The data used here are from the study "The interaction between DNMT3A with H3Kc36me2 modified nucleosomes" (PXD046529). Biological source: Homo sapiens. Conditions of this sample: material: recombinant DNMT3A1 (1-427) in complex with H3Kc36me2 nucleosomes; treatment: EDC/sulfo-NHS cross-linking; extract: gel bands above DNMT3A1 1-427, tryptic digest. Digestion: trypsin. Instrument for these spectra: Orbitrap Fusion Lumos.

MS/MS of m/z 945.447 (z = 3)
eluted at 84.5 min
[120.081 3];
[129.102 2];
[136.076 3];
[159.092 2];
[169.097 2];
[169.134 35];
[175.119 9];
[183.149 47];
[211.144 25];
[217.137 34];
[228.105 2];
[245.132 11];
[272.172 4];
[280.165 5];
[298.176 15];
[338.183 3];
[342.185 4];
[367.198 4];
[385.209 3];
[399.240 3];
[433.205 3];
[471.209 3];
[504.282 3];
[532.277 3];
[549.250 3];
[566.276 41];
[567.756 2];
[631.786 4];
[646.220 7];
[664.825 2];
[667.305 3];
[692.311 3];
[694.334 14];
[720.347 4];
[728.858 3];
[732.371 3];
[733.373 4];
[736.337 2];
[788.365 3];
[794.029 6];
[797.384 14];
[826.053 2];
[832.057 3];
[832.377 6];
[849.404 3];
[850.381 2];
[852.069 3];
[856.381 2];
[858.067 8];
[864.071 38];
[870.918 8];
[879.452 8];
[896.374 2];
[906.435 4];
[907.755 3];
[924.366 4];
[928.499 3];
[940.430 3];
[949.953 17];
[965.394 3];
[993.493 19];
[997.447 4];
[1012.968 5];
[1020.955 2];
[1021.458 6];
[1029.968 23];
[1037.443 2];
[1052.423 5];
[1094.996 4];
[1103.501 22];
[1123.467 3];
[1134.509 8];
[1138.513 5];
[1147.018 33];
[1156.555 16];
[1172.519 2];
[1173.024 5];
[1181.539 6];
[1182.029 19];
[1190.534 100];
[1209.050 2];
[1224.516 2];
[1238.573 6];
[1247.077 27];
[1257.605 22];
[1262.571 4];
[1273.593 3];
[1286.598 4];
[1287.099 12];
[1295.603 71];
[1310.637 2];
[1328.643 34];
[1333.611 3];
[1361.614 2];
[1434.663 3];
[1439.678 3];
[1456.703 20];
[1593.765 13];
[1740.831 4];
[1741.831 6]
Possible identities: {"LMPLSSFC[Carbamidomethyl]SAFHQATYNK[Carbamidomethyl]QPMYR": "fairly high"}
Molecular formula: C126H188N34O35S3
Cleavages seen: 21 of 22
Measured neutral mass: 2833.319 Da
Marked peaks:
1190.534,y19²⁺
1295.603,y21²⁺
183.149,int. PL-CO
566.276,y4
864.071,y21³⁺
217.137,a2
1328.643,y10
1147.018,y18²⁺
1247.077,y20²⁺
211.144,int. PL
1029.968,y16²⁺
1257.605,y9
1103.501,y17²⁺
1456.703,y11
1182.029,y19-NH3²⁺
993.493,y7
949.953,y15²⁺
1156.555,y8
298.176,int. PLS
797.384,y12²⁺
694.334,y5
1593.765,y12
1287.099,y21-NH3²⁺
245.132,b2
175.119,y1
870.918,y13²⁺
879.452,y6
1238.573,y20-NH3²⁺
1181.539,y19-H2O²⁺
1021.458,y16-NH3²⁺
1741.831,y13 iso1
1138.513,y18-NH3²⁺
280.165,int. PLS-H2O
342.185,b3
1740.831,y13
1286.598,y21-H2O²⁺
720.347,y11-NH3²⁺
906.435,y14²⁺
1094.996,y17-NH3²⁺
385.209,int. PLSS
907.755,y22³⁺
532.277,int. PLSSF
728.858,y11²⁺
1439.678,y11-NH3
338.183,y2
136.076,Y immonium
120.081,F immonium
692.311,int. PLSSFC[Carbamidomethyl]
549.250,y4-NH3
1020.955,y16-H2O²⁺
1310.637,y10-H2O
664.825,y10²⁺